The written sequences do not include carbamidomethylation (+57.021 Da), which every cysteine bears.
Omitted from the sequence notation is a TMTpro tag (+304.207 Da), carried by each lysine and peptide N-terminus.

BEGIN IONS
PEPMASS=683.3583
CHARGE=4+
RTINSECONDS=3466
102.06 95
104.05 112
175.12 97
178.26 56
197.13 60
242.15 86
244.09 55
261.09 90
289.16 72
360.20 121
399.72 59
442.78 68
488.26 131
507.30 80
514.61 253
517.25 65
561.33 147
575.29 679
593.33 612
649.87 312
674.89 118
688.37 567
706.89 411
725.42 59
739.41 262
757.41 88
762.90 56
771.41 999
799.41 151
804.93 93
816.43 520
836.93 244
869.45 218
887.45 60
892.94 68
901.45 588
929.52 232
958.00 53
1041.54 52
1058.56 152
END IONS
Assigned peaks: y1 (175.12); y2 (289.16); y3 (360.20); y4 (488.26); y5 (575.29); y6 (688.37); y7 (816.43); y8 (929.52); y9 (1058.56); b2^2 (442.78); b3^2 (507.30); b5^2 (593.33); b6^2 (649.87); b7^2 (706.89); b8^2 (771.41); b9^2 (836.93); b10^2 (901.45); b11^2 (958.00); y7-NH3 (799.41); y7-H2O^2 (399.72); b8-NH3^2 (762.90); b10-NH3^2 (892.94); int(IQ) (242.15); int(NE) (244.09); int(EM) (261.09); imm E (102.06); imm M (104.05)
Shortlist:
* KM[Oxidation]EGDLNEMEIQLSQANR - 0.99
Chemical formula: C101[13C]14H194N28[15N]4O39S2
Calculated mass: 2729.3973 Da
Bonds covered: 15 of 17
Order taken from the database: K1-M2, G4-D5

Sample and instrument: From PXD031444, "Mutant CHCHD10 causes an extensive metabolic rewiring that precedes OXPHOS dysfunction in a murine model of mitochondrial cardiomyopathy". The sample was taken from Mus musculus. Sample details: material: heart. The peptides result from digestion with trypsin. The spectra come from Orbitrap Fusion Lumos, and fragmentation was by HCD.